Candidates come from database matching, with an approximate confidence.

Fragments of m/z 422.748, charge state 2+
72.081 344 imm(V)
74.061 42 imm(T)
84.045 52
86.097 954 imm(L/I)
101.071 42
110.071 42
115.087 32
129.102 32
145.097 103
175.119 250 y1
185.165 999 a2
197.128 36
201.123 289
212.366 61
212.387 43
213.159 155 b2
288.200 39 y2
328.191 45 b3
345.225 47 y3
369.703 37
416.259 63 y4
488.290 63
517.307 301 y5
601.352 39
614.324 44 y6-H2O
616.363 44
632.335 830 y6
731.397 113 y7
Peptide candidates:
* LVDTAGIR (prob. 0.99)
Mods: none
Formula: C36H65N11O12
Calculated mass: 843.4814 Da
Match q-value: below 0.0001
Neutral mass: 843.481 Da
Order taken from the database: none

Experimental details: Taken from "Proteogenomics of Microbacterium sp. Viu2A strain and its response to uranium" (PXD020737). Biological source: Microbacterium sp. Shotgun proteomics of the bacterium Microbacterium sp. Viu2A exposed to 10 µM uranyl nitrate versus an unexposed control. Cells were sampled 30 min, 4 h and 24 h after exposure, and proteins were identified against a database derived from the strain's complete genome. The sample: strain: Viu2A. The sample was digested using trypsin. The instrument was Q Exactive HF.